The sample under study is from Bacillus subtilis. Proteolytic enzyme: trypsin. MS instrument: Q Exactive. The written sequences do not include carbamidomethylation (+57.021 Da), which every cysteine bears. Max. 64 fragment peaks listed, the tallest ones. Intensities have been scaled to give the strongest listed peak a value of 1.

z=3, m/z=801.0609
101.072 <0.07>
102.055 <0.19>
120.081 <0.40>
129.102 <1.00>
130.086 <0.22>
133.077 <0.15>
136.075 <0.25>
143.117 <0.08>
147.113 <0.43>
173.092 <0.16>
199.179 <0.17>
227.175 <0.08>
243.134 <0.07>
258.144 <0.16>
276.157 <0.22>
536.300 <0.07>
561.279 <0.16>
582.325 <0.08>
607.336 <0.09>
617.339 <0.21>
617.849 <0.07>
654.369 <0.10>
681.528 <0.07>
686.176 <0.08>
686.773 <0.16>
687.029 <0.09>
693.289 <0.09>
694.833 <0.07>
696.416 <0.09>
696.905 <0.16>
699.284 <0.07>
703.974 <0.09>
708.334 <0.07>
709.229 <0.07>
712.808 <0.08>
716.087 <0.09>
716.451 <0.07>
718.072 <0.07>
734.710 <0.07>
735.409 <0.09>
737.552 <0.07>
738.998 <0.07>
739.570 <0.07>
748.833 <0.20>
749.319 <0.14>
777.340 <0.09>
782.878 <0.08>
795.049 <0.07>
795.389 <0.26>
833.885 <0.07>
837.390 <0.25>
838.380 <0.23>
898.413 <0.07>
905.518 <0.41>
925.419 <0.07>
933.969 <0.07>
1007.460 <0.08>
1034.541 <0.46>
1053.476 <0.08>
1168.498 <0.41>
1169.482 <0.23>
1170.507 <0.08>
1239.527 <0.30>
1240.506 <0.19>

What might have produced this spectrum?
RFGEAFESEDAKEGIQAFLEK (firm, 99%)

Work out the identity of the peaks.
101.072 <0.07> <imm Q>
102.055 <0.19> <imm E>
120.081 <0.40> <imm F>
129.102 <1.00> <y1-H2O>
130.086 <0.22> <y1-NH3>
133.077 <0.15> <unassigned>
136.075 <0.25> <unassigned>
143.117 <0.08> <unassigned>
147.113 <0.43> <y1>
173.092 <0.16> <unassigned>
199.179 <0.17> <unassigned>
227.175 <0.08> <unassigned>
243.134 <0.07> <internal LE>
258.144 <0.16> <y2-H2O>
276.157 <0.22> <y2>
536.300 <0.07> <y4>
561.279 <0.16> <b5>
582.325 <0.08> <unassigned>
607.336 <0.09> <y5>
617.339 <0.21> <y11++>
617.849 <0.07> <unassigned>
654.369 <0.10> <unassigned>
681.528 <0.07> <unassigned>
686.176 <0.08> <unassigned>
686.773 <0.16> <unassigned>
687.029 <0.09> <unassigned>
693.289 <0.09> <unassigned>
694.833 <0.07> <unassigned>
696.416 <0.09> <unassigned>
696.905 <0.16> <unassigned>
699.284 <0.07> <unassigned>
703.974 <0.09> <unassigned>
708.334 <0.07> <b6>
709.229 <0.07> <unassigned>
712.808 <0.08> <unassigned>
716.087 <0.09> <unassigned>
716.451 <0.07> <unassigned>
718.072 <0.07> <unassigned>
734.710 <0.07> <unassigned>
735.409 <0.09> <y6>
737.552 <0.07> <unassigned>
738.998 <0.07> <unassigned>
739.570 <0.07> <unassigned>
748.833 <0.20> <b13++>
749.319 <0.14> <unassigned>
777.340 <0.09> <b14++>
782.878 <0.08> <unassigned>
795.049 <0.07> <precursor-H2O+++>
795.389 <0.26> <precursor-NH3+++>
833.885 <0.07> <b15++>
837.390 <0.25> <b7>
838.380 <0.23> <unassigned>
898.413 <0.07> <unassigned>
905.518 <0.41> <y8>
925.419 <0.07> <unassigned>
933.969 <0.07> <unassigned>
1007.460 <0.08> <unassigned>
1034.541 <0.46> <y9>
1053.476 <0.08> <b9>
1168.498 <0.41> <b10>
1169.482 <0.23> <unassigned>
1170.507 <0.08> <unassigned>
1239.527 <0.30> <b11>
1240.506 <0.19> <unassigned>

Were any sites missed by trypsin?
It contains 2, located after R1 and K12.

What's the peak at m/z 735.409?
m/z 735.409 represents y6, namely the last 6 residues (QAFLEK), charge 1+.